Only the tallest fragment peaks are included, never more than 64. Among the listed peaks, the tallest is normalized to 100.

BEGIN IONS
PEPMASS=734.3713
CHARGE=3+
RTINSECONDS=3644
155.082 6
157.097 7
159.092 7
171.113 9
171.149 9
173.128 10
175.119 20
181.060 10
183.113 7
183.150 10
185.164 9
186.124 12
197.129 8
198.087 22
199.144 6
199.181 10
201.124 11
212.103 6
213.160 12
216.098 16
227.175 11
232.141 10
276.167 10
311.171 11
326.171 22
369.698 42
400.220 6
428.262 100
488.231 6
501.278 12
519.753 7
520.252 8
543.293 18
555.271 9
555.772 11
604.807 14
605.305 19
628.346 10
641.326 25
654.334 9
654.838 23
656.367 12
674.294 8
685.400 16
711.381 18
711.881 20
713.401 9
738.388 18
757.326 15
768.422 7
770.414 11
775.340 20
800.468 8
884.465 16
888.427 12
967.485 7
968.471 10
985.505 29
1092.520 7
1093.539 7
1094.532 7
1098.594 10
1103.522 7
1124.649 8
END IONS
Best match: (cam)-KAC(cam)ADATLSQITNNIDPVGR
Reliability: 0.65
Alternatives: K(cam)AC(cam)ADATLSQITNNIDPVGR, 0.25
The peaks do not settle the modification site.
Source protein: Guanine nucleotide-binding protein G(I)/G(S)/G(T) subunit beta-1 (GNB1, P62873) | Measured neutral mass: 2200.092 Da
Interpreted peaks (first sequence): y1 (175.119), y2 (232.141), y4 (428.262), y5 (543.293), y6 (656.367), y7 (770.414), y8 (884.465), y9 (985.505), y10 (1098.594), b1 (186.124), b4 (488.231), b6 (674.294), b7 (775.340), b8 (888.427), b10 (1103.522), y9-H2O (967.485), y9-NH3 (968.471), y11-NH3²⁺ (605.305), b7-H2O (757.326), int(IDP) (326.171)

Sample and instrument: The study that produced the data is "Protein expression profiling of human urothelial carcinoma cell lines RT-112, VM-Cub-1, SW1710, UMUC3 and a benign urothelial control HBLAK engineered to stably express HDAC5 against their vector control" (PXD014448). In terms of species, the sample is from Homo sapiens. The proteins were cleaved with trypsin. Acquisition: HCD on Q Exactive.